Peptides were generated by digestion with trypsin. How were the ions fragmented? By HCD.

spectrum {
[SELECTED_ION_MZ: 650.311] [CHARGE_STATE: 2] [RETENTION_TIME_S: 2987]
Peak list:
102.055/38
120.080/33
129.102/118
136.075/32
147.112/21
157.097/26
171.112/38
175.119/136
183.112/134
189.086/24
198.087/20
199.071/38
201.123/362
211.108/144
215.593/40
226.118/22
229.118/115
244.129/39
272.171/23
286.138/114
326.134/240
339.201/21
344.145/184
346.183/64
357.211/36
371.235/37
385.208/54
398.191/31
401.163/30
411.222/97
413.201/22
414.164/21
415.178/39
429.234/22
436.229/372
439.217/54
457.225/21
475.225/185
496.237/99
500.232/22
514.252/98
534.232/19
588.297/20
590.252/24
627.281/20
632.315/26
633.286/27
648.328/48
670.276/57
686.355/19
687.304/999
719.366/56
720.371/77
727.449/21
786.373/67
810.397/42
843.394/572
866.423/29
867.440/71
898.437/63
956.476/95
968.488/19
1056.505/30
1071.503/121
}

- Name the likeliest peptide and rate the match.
  EVDIGVPDENGR
Confidence: confident

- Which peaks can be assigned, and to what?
  - a1, 102.06
- int(GV-CO), 129.10
- int(GV), 157.10
- int(IG), 171.11
- y1, 175.12
- a2, 201.12
- b2-H2O, 211.11
- b2, 229.12
- int(DIG), 286.14
- b3-H2O, 326.13
- b3, 344.15
- y3, 346.18
- int(VDIG), 385.21
- a4, 429.23
- b4-H2O, 439.22
- b4, 457.23
- y4, 475.23
- b5-H2O, 496.24
- b5, 514.25
- y5, 590.25
- y6-NH3, 670.28
- y6, 687.30
- y7, 786.37
- y8, 843.39
- y9, 956.48
- y10, 1071.50

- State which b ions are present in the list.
  b2, b3, b4 and b5.

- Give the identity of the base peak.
  m/z 687.304 is labelled y6, which refers to the last 6 residues (PDENGR), charge 1+.

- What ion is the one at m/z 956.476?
  For m/z 956.476, the assignment is y9: the last 9 residues (IGVPDENGR), charge 1+.

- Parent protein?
  AAA+ ATPase domain-containing protein (PANT1444_LOCUS8165, A0A7S0EFU5, Phaeocystis antarctica), residues 6 to 17 (shared; other genes: 1).